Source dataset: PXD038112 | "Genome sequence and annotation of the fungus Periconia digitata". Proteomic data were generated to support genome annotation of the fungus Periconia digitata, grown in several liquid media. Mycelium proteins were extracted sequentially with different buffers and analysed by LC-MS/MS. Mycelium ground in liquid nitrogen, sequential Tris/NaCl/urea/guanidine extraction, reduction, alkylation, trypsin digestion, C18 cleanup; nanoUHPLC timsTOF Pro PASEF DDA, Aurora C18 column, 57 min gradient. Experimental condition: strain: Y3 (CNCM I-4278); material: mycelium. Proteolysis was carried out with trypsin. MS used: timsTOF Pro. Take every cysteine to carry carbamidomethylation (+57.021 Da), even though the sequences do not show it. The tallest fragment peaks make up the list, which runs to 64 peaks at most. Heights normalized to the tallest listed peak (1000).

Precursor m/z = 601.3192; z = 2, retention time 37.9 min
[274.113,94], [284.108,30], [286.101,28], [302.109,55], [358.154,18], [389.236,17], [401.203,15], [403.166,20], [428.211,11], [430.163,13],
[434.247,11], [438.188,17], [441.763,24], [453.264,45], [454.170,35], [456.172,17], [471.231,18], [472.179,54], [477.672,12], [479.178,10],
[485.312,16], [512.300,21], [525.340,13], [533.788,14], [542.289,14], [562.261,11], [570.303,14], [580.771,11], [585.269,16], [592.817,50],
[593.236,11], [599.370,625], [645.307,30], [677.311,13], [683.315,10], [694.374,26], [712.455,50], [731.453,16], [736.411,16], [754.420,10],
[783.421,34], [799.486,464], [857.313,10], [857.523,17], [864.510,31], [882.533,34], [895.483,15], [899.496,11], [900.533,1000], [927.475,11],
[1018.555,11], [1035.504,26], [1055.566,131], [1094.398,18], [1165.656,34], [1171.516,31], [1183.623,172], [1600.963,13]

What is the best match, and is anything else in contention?
DWTSIPLLEK, probability 0.99

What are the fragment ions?
- y8, 900.533
- y5, 599.370
- y7, 799.486
- a2, 274.113
- b2, 302.109
- b4-H2O, 472.179
- y6, 712.455
- internal-PLLE, 453.264
- y8-H2O²⁺, 441.763
- y3, 389.236

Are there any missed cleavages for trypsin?
Missed cleavages: none.

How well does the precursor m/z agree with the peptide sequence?
Calc. m/z 601.3268, error -12.6 ppm.

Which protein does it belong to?
AB hydrolase-1 domain-containing protein (PDIGIT_LOCUS2138, A0A9W4U378), residues 233 to 242.

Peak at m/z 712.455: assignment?
m/z 712.455 represents y6, namely the last 6 residues (IPLLEK), charge 1+.